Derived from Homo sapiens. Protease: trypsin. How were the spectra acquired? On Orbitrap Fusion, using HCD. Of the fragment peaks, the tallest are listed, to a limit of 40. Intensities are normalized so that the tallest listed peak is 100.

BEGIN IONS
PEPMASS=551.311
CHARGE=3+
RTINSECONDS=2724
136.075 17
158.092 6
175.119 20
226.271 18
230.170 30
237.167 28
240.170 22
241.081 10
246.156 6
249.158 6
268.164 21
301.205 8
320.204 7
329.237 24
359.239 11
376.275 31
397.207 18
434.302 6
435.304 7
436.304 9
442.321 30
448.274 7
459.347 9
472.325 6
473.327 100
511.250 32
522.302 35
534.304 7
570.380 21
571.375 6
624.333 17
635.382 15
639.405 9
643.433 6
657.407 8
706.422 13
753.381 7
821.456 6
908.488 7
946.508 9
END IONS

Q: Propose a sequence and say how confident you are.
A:
#1 [+229.1629]-VLQSSSDAIYLAR, 0.99

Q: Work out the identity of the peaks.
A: y4 522.302, b2 442.321, intact tag 230.170, b1 329.237, b3 570.380, y1 175.119, immonium Y 136.075, y5 635.382, y6 706.422, y3 359.239, b7 946.508, b4-H2O 639.405, b4 657.407, y8 908.488, y1-NH3 158.092, y2 246.156, y7 821.456

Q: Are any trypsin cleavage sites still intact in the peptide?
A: Missed sites: 0.

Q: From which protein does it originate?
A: 3-ketoacyl-CoA thiolase, mitochondrial (ACAA2, P42765), residues 59 to 71.

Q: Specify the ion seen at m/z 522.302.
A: What appears at m/z 522.302 is y4, namely the last 4 residues (YLAR), charge 1+.